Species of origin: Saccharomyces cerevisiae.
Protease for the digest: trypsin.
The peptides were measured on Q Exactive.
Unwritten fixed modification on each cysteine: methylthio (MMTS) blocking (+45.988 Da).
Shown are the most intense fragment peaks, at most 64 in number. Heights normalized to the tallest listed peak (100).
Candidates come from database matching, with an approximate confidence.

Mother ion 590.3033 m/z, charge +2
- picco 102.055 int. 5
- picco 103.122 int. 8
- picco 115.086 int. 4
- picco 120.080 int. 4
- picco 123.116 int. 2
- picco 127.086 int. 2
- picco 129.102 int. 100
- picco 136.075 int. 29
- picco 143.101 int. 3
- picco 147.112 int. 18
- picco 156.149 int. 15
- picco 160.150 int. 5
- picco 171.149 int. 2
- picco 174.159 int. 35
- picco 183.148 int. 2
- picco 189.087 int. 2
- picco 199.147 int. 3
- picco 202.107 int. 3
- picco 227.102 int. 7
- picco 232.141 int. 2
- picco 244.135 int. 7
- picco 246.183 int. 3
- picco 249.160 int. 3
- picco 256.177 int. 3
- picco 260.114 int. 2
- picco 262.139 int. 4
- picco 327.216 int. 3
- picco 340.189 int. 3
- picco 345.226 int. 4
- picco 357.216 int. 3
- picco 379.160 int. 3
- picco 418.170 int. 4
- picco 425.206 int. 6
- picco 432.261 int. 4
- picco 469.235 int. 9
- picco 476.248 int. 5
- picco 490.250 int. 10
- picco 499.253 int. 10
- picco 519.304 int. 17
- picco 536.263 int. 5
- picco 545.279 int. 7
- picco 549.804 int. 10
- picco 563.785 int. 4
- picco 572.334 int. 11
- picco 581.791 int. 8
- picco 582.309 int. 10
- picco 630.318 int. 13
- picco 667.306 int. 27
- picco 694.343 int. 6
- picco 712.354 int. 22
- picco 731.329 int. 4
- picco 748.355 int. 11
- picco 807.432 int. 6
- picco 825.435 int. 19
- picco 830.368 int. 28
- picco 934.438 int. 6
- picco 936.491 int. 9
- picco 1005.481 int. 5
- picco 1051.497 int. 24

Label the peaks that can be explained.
{"y1": 147.112, "y2": 246.183, "y3": 432.261, "y6": 807.432, "y7": 936.491, "y8": 1051.497, "b6": 748.355, "b7": 934.438, "y1-H2O": 129.102, "b2-NH3": 227.102, "b6-NH3": 731.329, "prec-NH3++": 581.791, "imm(E)": 102.055, "imm(F)": 120.080}

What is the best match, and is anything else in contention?
KDEFIDWVK (confidence 99%)

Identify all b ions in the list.
b6 and b7.